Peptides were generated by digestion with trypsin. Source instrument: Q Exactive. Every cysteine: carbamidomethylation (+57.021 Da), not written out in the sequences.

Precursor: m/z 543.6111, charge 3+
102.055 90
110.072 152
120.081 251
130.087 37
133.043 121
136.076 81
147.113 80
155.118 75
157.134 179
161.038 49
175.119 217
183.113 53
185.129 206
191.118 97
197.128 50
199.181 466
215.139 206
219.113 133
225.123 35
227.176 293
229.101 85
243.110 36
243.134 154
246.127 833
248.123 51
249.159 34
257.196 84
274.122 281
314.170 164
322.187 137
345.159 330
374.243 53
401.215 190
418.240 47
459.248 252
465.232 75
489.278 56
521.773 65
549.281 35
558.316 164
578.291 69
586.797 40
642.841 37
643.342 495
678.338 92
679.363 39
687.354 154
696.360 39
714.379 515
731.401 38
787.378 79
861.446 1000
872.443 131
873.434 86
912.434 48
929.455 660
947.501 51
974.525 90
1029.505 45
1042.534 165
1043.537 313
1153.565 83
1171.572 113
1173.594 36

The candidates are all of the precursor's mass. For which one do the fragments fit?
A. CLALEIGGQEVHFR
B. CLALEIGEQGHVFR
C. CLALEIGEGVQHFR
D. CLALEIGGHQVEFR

Answer: A
b and y ions matched: 14 for A, 12 for B, 12 for C and 11 for D.

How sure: almost certain, 99%
Annotated peaks: {"a2": 246.127, "y8": 929.455, "b3": 345.159, "b2": 274.122, "y3": 459.248, "Imm-F": 120.081, "y1": 175.119, "internal-LE-CO": 215.139, "internal-LA": 185.129, "internal-LA-CO": 157.134, "y9": 1042.534, "internal-ALE": 314.170, "y4": 558.316, "internal-LE": 243.134, "y5": 687.354, "Imm-H": 110.072, "y2": 322.187, "y7": 872.443, "a1": 133.043, "y10": 1171.572, "Imm-E": 102.055, "b11-NH3": 1153.565, "y8(2+)": 465.232, "y9(2+)": 521.773, "y8-NH3": 912.434, "y11(2+)": 642.841, "internal-GGQ": 243.110, "internal-LE-H2O": 225.123}
Looks chimeric with: RDEIICLELAATAR, charge 3, m/z 544.29; its peaks: y4 418.240, y5 489.278, y7 731.401, b6 787.378, b8 1029.505